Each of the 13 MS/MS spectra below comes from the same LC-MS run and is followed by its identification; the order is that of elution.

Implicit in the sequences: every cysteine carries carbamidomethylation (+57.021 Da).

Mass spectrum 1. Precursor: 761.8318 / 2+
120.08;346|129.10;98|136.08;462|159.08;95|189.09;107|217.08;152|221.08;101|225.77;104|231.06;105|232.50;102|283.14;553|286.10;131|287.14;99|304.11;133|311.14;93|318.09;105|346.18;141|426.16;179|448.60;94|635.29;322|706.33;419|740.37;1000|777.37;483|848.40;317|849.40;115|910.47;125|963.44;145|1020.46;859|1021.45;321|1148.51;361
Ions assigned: internal-SA = 159.08; a2 = 189.09; b2 = 217.08; b3-H2O = 286.10; internal-SAQ = 287.14; b3 = 304.11; y4 = 346.18; y7 = 635.29; y8 = 706.33; y9 = 777.37; y10 = 848.40; y11 = 963.44; y12 = 1020.46; y13 = 1148.51
Possible identities: {"SESAQGDAAASAMGGGR": "99%"}
Modified residues: none
Chemical formula: C57H95N21O26S
Calculated mass: 1521.6478 Da
From protein: T-complex protein 1 subunit eta (LOC101247034, A0A3Q7GYZ2)
Position in protein: 531-547
Residues whose order the peaks leave open: S1-E2, S11-M13, G14-R17

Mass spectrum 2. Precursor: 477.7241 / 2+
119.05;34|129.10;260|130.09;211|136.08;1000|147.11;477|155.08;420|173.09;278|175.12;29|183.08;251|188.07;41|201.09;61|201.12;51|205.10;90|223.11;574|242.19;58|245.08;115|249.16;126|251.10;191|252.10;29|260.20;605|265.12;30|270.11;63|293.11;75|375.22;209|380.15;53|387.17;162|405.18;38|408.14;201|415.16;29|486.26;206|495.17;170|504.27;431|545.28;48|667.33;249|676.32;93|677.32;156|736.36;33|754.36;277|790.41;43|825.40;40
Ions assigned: y1-H2O = 129.10; y1-NH3 = 130.09; Y immonium = 136.08; y1 = 147.11; a2 = 173.09; b2-H2O = 183.08; b2 = 201.09; internal-SY-CO = 223.11; y2-H2O = 242.19; internal-ED = 245.08; internal-SY = 251.10; y2 = 260.20; internal-YE-CO = 265.12; b3-H2O = 270.11; internal-YE = 293.11; y3 = 375.22; internal-SYE = 380.15; internal-YED = 408.14; y4-H2O = 486.26; internal-SYED = 495.17; y4 = 504.27; y5 = 667.33; y6-H2O = 736.36; y6 = 754.36; y7 = 825.40
Possible identities: {"EASYEDIK": "99%"}
Modified residues: none
Chemical formula: C41H63N9O17
Calculated mass: 953.4342 Da
Residues whose order the peaks leave open: none

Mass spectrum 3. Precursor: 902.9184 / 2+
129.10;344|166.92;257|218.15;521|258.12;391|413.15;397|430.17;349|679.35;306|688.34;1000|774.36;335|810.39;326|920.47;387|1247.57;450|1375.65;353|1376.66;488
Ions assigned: y1-H2O = 129.10; y2 = 218.15; b2 = 258.12; b4 = 430.17; y13++ = 688.34; y15++ = 774.36; y9 = 920.47
Possible identities: {"WAGDPDDKGIQTSTDAK": "90%"}
Modified residues: none
Chemical formula: C76H117N21O30
Calculated mass: 1803.8275 Da
Residues whose order the peaks leave open: W1-A2, G3-D4, P5-K8, G9-D15, A16-K17

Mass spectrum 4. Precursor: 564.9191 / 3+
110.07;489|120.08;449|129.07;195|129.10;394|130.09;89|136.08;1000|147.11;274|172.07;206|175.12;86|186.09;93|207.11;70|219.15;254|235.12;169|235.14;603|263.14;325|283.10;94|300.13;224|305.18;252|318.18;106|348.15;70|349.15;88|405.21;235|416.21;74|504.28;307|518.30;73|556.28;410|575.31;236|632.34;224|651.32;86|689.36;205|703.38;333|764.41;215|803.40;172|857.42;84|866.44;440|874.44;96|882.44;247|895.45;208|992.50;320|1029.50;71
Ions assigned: y1-H2O = 129.10; y1-NH3 = 130.09; y1 = 147.11; b2 = 172.07; b3-NH3 = 283.10; b3 = 300.13; y3 = 305.18; y4-NH3 = 416.21; y5 = 504.28; y6 = 575.31; y7 = 689.36; y8 = 803.40; y9 = 874.44
Possible identities: {"GNQMMEQANNAAQSAK": "99%"}
Modified residues: none
Chemical formula: C65H109N23O26S2
Calculated mass: 1691.7356 Da
From protein: Stress-induced protein KIN2-like (LOC101254756, A0A3Q7EZQ2)
Position in protein: 22-37
Residues whose order the peaks leave open: G1-N2, M4-Q7, A12-Q13, S14-A15

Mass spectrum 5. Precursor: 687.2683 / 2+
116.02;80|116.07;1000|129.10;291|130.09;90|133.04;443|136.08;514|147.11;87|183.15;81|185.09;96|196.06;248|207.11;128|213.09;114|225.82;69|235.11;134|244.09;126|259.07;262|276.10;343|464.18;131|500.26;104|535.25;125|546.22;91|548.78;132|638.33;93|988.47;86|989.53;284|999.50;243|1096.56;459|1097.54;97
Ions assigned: y1 = 116.07; C(cam) immonium = 133.04; Y immonium = 136.08; a2 = 207.11; b2 = 235.11; y2 = 276.10; b4 = 464.18; b5-NH3 = 546.22
Possible identities: {"YANDVYENECP": "90%"}
Modified residues: only the fixed ones
Chemical formula: C58H80N14O23S
Calculated mass: 1372.5241 Da
From protein: Superoxide dismutase (LOC101256386, A0A3Q7GSL2)
Position in protein: 218-228
Residues whose order the peaks leave open: Y1-A2, N3-D4, V5-E9

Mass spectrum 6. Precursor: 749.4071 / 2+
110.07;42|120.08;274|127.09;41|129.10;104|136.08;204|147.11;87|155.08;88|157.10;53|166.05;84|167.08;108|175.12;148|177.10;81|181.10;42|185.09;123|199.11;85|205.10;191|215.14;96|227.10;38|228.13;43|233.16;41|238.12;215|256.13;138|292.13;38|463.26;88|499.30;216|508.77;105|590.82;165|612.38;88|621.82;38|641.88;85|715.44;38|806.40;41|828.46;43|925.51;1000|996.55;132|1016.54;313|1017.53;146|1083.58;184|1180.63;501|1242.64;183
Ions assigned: F immonium = 120.08; internal-PS-CO = 157.10; internal-PS-H2O = 167.08; y1 = 175.12; a2 = 177.10; internal-PS = 185.09; b2 = 205.10; internal-VQ = 228.13; y8++ = 463.26; y4 = 499.30; y11++ = 590.82; y5 = 612.38; y7 = 828.46; y8 = 925.51; y9 = 996.55; y10 = 1083.58; y11 = 1180.63
Possible identities: {"GFLPSAPSEIPVQR": "99%"}
Modified residues: none
Chemical formula: C68H108N18O20
Calculated mass: 1496.7987 Da
Residues whose order the peaks leave open: G1-F2, S8-E9, P11-Q13
Further peaks fit a co-eluting peptide: GPTPEPLCQVMLR, 2+, precursor 749.38. Ions: b2 = 155.08; b3 = 256.13; y6 = 806.40; y8 = 1016.54; y10 = 1242.64

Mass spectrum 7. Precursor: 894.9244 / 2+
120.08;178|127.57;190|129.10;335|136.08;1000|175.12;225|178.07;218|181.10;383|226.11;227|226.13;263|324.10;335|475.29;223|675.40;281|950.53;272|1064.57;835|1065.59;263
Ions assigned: F immonium = 120.08; y1-H2O = 129.10; Y immonium = 136.08; b2 = 324.10; y4 = 475.29; y6 = 675.40; y9 = 950.53; y10 = 1064.57
Possible identities: {"YCCQINGFASLNLTK": "90%"}
Modified residues: only the fixed ones
Chemical formula: C77H121N21O24S2
Calculated mass: 1787.8335 Da
From protein: Adenylosuccinate synthetase, chloroplastic (PURA, A0A3Q7IKN3)
Position in protein: 960-974
Residues whose order the peaks leave open: Y1-C2, C3-I5, G7-A9, S10-L11, N12-K15

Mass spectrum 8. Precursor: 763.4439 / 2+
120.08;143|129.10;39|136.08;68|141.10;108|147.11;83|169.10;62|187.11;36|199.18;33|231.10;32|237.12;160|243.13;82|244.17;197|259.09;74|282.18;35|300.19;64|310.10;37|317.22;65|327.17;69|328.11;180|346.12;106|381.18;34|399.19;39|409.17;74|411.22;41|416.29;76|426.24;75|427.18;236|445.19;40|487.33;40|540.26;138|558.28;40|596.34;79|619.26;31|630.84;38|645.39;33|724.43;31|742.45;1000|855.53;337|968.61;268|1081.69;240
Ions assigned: y1-H2O = 129.10; y1 = 147.11; internal-SV-H2O = 169.10; internal-SV = 187.11; a2 = 231.10; b2 = 259.09; y3-NH3 = 300.19; y3 = 317.22; internal-PGTA = 327.17; b3-H2O = 328.11; b3 = 346.12; y4 = 416.29; internal-PGTAV = 426.24; b4-H2O = 427.18; b4 = 445.19; y5 = 487.33; b5-H2O = 540.26; b5 = 558.28; y7 = 645.39; y8-H2O = 724.43; y8 = 742.45; y9 = 855.53; y10 = 968.61; y11 = 1081.69
Possible identities: {"EESVLLLPGTAVGLK": "99%"}
Modified residues: none
Chemical formula: C69H120N16O22
Calculated mass: 1524.8763 Da
From protein: Aminotransferase class I/classII large domain-containing protein (LOC101252470, A0A3Q7JDC4)
Position in protein: 374-388
Residues whose order the peaks leave open: G9-T10, G13-L14

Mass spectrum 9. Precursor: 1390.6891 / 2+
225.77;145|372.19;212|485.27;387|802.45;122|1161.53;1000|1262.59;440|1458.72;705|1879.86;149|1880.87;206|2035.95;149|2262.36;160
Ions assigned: b4 = 372.19; b5 = 485.27; b8 = 802.45; y10 = 1161.53; y11 = 1262.59; y13 = 1458.72; y16 = 1879.86; y16 iso1 = 1880.87; y18 = 2035.95
Possible identities: {"TAQALIFGVYEEPVTPGQCNMVVEK": "90%"}
Modified residues: only the fixed ones
Chemical formula: C123H194N30O39S2
Calculated mass: 2779.3561 Da
From protein: Profilin-1 (PRO1, Q41344)
Position in protein: 99-123
Residues whose order the peaks leave open: T1-A4, I6-F7, Y10-E12, P13-V14, P16-K25

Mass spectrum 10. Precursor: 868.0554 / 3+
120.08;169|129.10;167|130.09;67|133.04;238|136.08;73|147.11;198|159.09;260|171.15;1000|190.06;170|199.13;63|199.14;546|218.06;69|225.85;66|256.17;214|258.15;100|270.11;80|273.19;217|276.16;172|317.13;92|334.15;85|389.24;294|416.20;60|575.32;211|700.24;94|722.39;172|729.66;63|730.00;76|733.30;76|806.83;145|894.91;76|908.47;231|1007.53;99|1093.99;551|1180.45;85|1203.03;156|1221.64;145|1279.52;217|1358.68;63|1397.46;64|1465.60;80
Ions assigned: F immonium = 120.08; y1-H2O = 129.10; y1-NH3 = 130.09; C(cam) immonium = 133.04; y1 = 147.11; W immonium = 159.09; a2 = 171.15; internal-GC-CO = 190.06; b2 = 199.14; internal-GC = 218.06; b3 = 256.17; y2-H2O = 258.15; internal-PGD = 270.11; y2 = 276.16; internal-VGC = 317.13; internal-WF = 334.15; y3 = 389.24; b4 = 416.20; y4 = 575.32; y5 = 722.39; y14++ = 894.91; y6 = 908.47; y7 = 1007.53; y18++ = 1093.99; y9 = 1221.64; y10 = 1358.68
Possible identities: {"VVGCPGDEGEDEHDVVWFWLEK": "99%"}
Modified residues: only the fixed ones
Chemical formula: C117H164N28O38S
Calculated mass: 2601.1482 Da
From protein: Uncharacterized protein (LOC101262088, A0A3Q7J9M4)
Position in protein: 116-137
Residues whose order the peaks leave open: P5-E8, G9-E12, D14-V15

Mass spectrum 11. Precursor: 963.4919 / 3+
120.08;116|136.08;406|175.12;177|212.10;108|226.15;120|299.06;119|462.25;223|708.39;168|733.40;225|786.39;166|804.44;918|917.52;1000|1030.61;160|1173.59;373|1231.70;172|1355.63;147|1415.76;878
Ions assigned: y1 = 175.12; internal-NP = 212.10; y3 = 462.25; y13++ = 708.39; y6 = 733.40; b8 = 786.39; y7 = 804.44; y8 = 917.52; y9 = 1030.61; y11 = 1231.70; y13 = 1415.76
Possible identities: {"ESNGATLLSSSLQANPSNSLIASAITWR": "90%"}
Modified residues: none
Chemical formula: C123H202N36O44
Calculated mass: 2887.4676 Da
Residues whose order the peaks leave open: E1-L8, S9-N15, P16-S17, N18-S19, S23-I25, T26-W27

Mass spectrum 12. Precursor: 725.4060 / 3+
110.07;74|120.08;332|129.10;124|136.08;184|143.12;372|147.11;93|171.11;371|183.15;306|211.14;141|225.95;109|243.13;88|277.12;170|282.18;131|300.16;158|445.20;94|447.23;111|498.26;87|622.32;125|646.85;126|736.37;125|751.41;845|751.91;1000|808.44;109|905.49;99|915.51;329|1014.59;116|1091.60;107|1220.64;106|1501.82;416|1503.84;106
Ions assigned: F immonium = 120.08; y1-H2O = 129.10; a2 = 143.12; y1 = 147.11; b2 = 171.11; internal-IP-CO = 183.15; internal-IP = 211.14; internal-IE = 243.13; internal-EF = 277.12; internal-PLA = 282.18; internal-GIE = 300.16; internal-GIEF = 447.23; y14++ = 751.41; y14++ iso1 = 751.91; y8 = 905.49; y10 = 1091.60; y11 = 1220.64; y14 = 1501.82
Possible identities: {"LGIEFIPLAESVKETAESLK": "90%"}
Modified residues: none
Chemical formula: C99H164N22O32
Calculated mass: 2173.1882 Da
From protein: Dihydroflavonol 4-reductase (PAR2, A6N6K8)
Position in protein: 296-315
Residues whose order the peaks leave open: L1-G2, I3-I6, P7-A9, S11-V12, K13-L19

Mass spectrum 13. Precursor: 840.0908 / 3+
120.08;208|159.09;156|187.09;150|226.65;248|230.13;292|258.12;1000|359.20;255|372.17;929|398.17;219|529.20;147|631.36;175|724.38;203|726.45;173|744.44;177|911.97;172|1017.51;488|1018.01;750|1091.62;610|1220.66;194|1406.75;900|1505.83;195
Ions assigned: F immonium = 120.08; W immonium = 159.09; a2 = 230.13; b2 = 258.12; y3 = 359.20; b3 = 372.17; internal-PDGQ = 398.17; internal-PDGQM = 529.20; y6 = 631.36; y7 = 744.44; y18++ = 1017.51; y18++ iso1 = 1018.01; y10 = 1091.62; y11 = 1220.66; y12 = 1406.75; y13 = 1505.83
Possible identities: {"AWNLPDGQMVWESFLLGSKPSR": "90%"}
Modified residues: none
Chemical formula: C115H172N30O32S
Calculated mass: 2517.2475 Da
From protein: ER membrane protein complex subunit 1 (A0A3Q7HWY2)
Position in protein: 109-130
Residues whose order the peaks leave open: A1-W2, P5-M9, S13-L15, G17-K19, P20-R22

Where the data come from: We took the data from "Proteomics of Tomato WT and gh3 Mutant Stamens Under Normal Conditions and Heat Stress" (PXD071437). Sample: Solanum lycopersicum. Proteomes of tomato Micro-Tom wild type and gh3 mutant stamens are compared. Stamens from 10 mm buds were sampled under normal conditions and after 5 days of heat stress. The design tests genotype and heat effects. Recorded for this sample: strain: Micro-Tom; material: stamens from 10 mm floral buds. The protease used was trypsin. Acquired on Q Exactive.